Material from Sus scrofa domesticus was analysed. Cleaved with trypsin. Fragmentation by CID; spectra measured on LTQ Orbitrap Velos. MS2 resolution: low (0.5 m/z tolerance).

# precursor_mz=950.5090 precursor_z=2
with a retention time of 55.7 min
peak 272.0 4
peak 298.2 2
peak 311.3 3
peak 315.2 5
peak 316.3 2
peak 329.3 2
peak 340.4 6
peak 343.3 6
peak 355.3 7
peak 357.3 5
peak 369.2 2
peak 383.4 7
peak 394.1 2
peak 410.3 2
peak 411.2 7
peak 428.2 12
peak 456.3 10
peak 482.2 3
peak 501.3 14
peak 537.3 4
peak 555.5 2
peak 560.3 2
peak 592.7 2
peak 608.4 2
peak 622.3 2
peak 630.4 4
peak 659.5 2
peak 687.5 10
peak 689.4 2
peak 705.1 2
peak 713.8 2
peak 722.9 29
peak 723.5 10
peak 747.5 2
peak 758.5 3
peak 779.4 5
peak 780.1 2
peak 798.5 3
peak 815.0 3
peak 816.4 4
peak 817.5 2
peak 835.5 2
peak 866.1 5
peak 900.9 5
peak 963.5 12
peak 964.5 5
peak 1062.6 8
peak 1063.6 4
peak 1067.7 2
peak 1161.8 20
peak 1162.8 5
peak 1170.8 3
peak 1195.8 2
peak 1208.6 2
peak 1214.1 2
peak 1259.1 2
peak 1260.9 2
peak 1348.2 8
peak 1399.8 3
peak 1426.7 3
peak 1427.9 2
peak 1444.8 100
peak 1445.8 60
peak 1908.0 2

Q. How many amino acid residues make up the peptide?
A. It has 18 residues.

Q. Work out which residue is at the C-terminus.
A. Lysine [K].

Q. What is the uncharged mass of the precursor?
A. Evaluating 2 × (m/z − 1.00728) gives 1899.003 Da.

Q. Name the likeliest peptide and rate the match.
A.
  VGDAIPSVVVFEGEPEKK (0.99)

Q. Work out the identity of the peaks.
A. a4 = 315.2 | b4 = 343.3 | a5 = 428.2 | b5 = 456.3 | y4 = 501.3 | y5 = 630.4 | y6 = 687.5 | y13++ = 722.9 | y14++ = 779.4 | y7-H2O = 798.5 | y15++ = 815.0 | y7 = 816.4 | y7 M+1 = 817.5 | y8 = 963.5 | y8 M+1 = 964.5 | y9 = 1062.6 | y9 M+1 = 1063.6 | y10 = 1161.8 | y10 M+1 = 1162.8 | b12-H2O = 1195.8 | y11 = 1260.9 | b14 = 1399.8 | y13 = 1444.8 | y13 M+1 = 1445.8

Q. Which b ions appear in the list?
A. b4, b5 and b14.

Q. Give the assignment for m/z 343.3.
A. Assignment for m/z 343.3: b4, i.e. the first 4 residues (VGDA), charge 1+.